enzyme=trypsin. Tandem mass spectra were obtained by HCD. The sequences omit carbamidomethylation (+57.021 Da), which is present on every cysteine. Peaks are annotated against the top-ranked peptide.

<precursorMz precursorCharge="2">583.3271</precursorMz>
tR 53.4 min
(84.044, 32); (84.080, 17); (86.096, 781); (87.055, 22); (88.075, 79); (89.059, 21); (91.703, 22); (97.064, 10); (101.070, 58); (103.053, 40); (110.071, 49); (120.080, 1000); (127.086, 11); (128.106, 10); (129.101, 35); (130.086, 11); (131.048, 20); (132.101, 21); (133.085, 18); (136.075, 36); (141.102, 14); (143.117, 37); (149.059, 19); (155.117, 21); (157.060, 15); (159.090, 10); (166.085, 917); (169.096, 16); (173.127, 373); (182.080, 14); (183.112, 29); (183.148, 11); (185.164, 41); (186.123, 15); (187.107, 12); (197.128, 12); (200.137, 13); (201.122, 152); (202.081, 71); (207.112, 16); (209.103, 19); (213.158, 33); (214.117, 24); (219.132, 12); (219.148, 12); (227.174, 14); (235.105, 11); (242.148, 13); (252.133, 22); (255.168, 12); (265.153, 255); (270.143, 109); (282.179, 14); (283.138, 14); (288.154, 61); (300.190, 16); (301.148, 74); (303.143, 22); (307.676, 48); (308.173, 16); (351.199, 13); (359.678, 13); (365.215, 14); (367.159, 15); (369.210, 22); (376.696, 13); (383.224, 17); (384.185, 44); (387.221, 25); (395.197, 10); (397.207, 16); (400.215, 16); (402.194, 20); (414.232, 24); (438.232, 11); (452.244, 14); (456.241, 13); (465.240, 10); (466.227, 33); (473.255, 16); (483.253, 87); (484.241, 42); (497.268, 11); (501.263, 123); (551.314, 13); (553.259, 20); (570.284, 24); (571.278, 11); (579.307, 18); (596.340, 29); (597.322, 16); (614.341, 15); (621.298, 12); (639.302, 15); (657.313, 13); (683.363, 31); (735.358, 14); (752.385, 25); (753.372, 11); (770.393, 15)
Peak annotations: 86.10 L/I immonium, 87.06 N immonium, 120.08 F immonium, 166.09 y1, 169.10 int. VS-H2O, 173.13 a2, 183.11 b2-H2O, 185.16 int. VI-CO, 186.12 int. NV-CO, 187.11 int. VS, 201.12 b2, 202.08 int. SN, 213.16 int. VI, 214.12 int. NV, 265.15 y2, 270.14 b3-H2O, 282.18 int. VIS-H2O, 283.14 int. VSN-H2O, 288.15 b3, 300.19 int. VIS, 301.15 int. VSN, 384.19 b4-H2O, 387.22 int. VISS, 400.22 int. VSNV, 402.19 b4, 414.23 int. SNVI, 483.25 b5-H2O, 484.24 b5-NH3, 501.26 b5, 596.34 b6-H2O, 597.32 b6-NH3, 614.34 b6, 683.36 b7-H2O, 770.39 b8-H2O
Candidate sequences:
1. TVSNVISSIVF (very strong)
PTMs: none; Mass error: +0.5 ppm; Share of listed intensity explained: 78%; Bonds covered: 7 of 10; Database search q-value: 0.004; Precursor neutral mass: 1164.640 Da; Specificity: one end was not made by the enzyme; Residues the ladder does not order: T1-V2, S7-I9